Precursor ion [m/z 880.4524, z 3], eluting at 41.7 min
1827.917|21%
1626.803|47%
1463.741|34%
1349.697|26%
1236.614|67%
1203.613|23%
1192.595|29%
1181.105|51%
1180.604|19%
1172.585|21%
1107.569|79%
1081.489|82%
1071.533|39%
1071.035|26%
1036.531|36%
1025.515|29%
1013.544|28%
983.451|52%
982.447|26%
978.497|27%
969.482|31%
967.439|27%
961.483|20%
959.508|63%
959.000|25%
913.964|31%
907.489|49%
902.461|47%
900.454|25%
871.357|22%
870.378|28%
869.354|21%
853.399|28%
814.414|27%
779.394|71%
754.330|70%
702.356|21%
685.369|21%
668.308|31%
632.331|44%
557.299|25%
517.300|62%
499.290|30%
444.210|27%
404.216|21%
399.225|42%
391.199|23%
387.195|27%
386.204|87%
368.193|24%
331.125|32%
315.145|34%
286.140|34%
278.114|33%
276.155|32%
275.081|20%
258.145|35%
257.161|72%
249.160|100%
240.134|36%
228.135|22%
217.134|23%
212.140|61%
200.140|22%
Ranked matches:
- [+57.0215]-AKELWQSIYNLEAEKFDLQEK - 0.70
- something unlisted - 0.30
Measured neutral mass: 2638.335 Da
Identified fragments:
276.155 y2
404.216 y3
517.300 y4
632.331 y5
779.394 y6
907.489 y7
1036.531 y8
1107.569 y9
1236.614 y10
1349.697 y11
1463.741 y12
1626.803 y13
913.964 y15(2+)
1071.035 y17(2+)
257.161 b2
386.204 b3
499.290 b4
685.369 b5
900.454 b7
1013.544 b8
258.145 y2-H2O
969.482 y16-NH3(2+)
240.134 b2-NH3
368.193 b3-H2O
200.140 internal NL-CO
228.135 internal NL
278.114 internal YN
315.145 internal WQ
391.199 internal IYN
1071.533 y17(2+) isotope

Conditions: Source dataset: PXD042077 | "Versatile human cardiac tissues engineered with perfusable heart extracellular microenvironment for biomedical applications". In terms of species, the sample is from Sus scrofa domesticus. Porcine hearts decellularized and processed to ECM hydrogel; bottom-up proteomics digestion; LC-MS/MS on Q Exactive HF. Recorded for this sample: material: decellularized heart extracellular matrix hydrogel. enzyme=trypsin. Spectra were recorded on Q Exactive HF using HCD fragmentation.